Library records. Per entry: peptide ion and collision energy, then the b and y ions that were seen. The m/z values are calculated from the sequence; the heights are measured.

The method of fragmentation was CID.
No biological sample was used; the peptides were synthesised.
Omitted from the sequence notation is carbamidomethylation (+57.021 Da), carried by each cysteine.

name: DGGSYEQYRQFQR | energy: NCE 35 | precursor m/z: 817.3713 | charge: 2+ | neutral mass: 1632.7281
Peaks
230.077 → 1 = b3
303.178 → 5 = y2
317.109 → 3 = b4
449.238 → 3 = y6++
450.246 → 10 = y3
480.173 → 1 = b5
513.267 → 51 = y7++
578.305 → 29 = y4
592.752 → 3 = b10++
609.215 → 6 = b6
659.320 → 9 = y9++
666.286 → 4 = b11++
702.836 → 18 = y10++
730.315 → 4 = b12++
731.347 → 24 = y11++
734.406 → 3 = y5
737.274 → 7 = b7
759.858 → 1000 = y12++
897.469 → 3 = y6
900.337 → 3 = b8
1025.528 → 1 = y7
1056.438 → 16 = b9
1154.570 → 1 = y8
1184.497 → 7 = b10
1317.633 → 1 = y9
1331.565 → 7 = b11
1459.624 → 27 = b12
1461.687 → 3 = y11
$$$$

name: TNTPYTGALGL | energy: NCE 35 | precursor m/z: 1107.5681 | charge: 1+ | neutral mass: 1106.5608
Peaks
317.146 → 1 = b3
373.245 → 2 = y4
414.198 → 1 = b4
430.266 → 6 = y5
531.314 → 134 = y6
577.262 → 23 = b5
678.309 → 37 = b6
694.377 → 18 = y7
735.331 → 19 = b7
791.430 → 1000 = y8
806.368 → 235 = b8
892.477 → 341 = y9
919.452 → 750 = b9
976.473 → 219 = b10
1006.520 → 6 = y10
$$$$

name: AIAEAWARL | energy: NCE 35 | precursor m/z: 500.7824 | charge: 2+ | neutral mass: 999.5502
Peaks
185.128 → 331 = b2
256.166 → 178 = b3
273.163 → 17 = y4++
288.203 → 247 = y2
308.682 → 2 = y5++
359.240 → 388 = y3
373.203 → 7 = y6++
385.208 → 394 = b4
408.722 → 290 = y7++
456.245 → 415 = b5
465.264 → 50 = y8++
545.319 → 723 = y4
616.357 → 535 = y5
642.325 → 222 = b6
713.362 → 161 = b7
745.399 → 323 = y6
816.436 → 1000 = y7
869.463 → 618 = b8
$$$$